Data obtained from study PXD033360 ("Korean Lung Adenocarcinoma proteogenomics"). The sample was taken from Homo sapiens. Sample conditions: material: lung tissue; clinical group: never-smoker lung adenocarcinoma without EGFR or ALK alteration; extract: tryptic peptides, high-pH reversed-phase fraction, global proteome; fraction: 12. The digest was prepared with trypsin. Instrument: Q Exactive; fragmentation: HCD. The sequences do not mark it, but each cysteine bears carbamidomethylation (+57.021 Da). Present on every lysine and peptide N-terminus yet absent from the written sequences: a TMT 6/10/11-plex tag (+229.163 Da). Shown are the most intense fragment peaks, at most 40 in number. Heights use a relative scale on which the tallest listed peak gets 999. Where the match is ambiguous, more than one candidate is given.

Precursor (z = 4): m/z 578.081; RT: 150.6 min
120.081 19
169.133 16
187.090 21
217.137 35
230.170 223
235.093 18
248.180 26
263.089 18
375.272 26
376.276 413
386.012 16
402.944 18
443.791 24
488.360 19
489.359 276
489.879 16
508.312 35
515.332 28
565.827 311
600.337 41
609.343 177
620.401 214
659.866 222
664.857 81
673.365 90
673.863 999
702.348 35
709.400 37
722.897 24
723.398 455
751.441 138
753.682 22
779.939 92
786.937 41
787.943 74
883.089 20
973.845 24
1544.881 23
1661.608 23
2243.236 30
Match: GKIEEDSEVLMMIK
Confidence in the match: 0.99
Competing matches: n/a
PTMs: only the fixed ones; Molecular formula: C93[13C]12H180N19[15N]3O30S2; Calculated mass: 2308.2991 Da; Bonds covered: 10 of 13; From protein: Protein CutA (CUTA, O60888); Location: 111-124; Residues the ladder does not order: G1-E4
Fragment ions:
* 230.170 = cleaved tag
* 235.093 = MM-CO internal
* 263.089 = MM internal
* 376.276 = y1
* 443.791 = b4++
* 489.359 = y2
* 508.312 = b5++
* 565.827 = b6++
* 600.337 = b7-H2O++
* 609.343 = b7++
* 620.401 = y3
* 664.857 = b8-H2O++
* 673.863 = b8++
* 723.398 = b9++
* 751.441 = y4
* 779.939 = b10++